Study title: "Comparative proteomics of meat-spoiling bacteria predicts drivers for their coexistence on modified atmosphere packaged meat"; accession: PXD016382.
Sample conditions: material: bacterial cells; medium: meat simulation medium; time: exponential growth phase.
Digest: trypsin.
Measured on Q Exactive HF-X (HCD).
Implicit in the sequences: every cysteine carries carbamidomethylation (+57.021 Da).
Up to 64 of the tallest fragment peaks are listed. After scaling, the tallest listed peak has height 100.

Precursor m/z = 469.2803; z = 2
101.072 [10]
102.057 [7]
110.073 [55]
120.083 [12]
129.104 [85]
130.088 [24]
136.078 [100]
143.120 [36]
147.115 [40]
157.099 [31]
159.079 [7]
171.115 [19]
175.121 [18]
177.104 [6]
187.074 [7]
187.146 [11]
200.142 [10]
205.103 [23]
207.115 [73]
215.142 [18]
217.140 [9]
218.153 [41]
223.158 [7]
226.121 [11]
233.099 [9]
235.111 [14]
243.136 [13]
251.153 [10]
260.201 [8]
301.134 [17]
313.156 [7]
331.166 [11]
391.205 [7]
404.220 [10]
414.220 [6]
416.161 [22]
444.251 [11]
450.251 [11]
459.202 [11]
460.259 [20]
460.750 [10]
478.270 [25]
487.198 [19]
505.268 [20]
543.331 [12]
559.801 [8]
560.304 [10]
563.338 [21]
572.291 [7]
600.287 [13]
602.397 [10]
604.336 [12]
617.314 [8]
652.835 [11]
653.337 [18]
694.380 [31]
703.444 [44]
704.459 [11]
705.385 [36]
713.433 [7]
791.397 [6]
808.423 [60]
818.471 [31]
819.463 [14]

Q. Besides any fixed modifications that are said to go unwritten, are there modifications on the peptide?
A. The answer is no.

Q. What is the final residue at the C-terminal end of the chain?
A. Lysine (K)

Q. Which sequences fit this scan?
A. AYTTQIIK [very likely]

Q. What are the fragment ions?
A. y1 +K (147.115) | y2 +I (260.201) | y5 +TQI (602.397) | y6 +T (703.444) | b2 +AY (235.111) | y1-H2O (129.104) | y1-NH3 (130.088) | a2 (207.115) | int. TTQ-H2O (313.156) | int. TTQ (331.166) | int. TTQI (444.251) | immonium Q (101.072) | immonium Y (136.078)
Probably mixed in: VADYHLTVTGEAK [z=3] - b2 (171.115) | y2 (218.153) | y4 (404.220) | y5 (505.268) | y6 (604.336) | y7 (705.385) | y8 (818.471)